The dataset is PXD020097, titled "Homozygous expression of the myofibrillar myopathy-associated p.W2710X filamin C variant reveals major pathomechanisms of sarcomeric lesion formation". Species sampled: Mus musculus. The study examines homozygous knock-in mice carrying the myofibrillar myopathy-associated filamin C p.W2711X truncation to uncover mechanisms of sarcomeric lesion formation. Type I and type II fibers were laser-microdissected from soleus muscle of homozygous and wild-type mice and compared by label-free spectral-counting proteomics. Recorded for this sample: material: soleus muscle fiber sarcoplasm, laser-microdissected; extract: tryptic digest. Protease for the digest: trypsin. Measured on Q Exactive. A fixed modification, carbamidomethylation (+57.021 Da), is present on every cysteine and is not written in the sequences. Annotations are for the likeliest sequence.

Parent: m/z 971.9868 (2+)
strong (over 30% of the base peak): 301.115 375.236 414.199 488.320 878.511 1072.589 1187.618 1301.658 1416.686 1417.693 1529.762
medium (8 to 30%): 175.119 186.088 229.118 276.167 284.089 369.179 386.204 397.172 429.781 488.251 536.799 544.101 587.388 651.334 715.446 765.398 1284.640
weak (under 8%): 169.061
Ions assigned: b(3) = 301.115, y(12) iso1 = 1417.693, y(9) = 1072.589, y(12) = 1416.686, y(4) = 488.320, y(10) = 1187.618, y(11) = 1301.658, y(7) = 878.511, y(3) = 375.236, b(4) = 414.199, y(13) = 1529.762, y(5) = 587.388, y(6) = 715.446, y(11)^2 = 651.334, a(4) = 386.204, y(11)-17 = 1284.640, y(9)^2 = 536.799, b(3)-17 = 284.089, y(2) = 276.167, b(2) = 186.088, y(1) = 175.119, b(4)-17 = 397.172, internal-DL = 229.118, b(2)-17 = 169.061
Leading candidate: GQDLIDNN[+0.9840]GHYQVIVTR - 99%
Modified residues: deamidation on N8 | Explained intensity: 93% | Protein: Titin (Ttn, A2ASS6) | Location: 32853-32869 | Protein's organism: Mus musculus | Neutral mass: 1941.959 Da | Stretches of unproven order: G1-Q2, G9-H10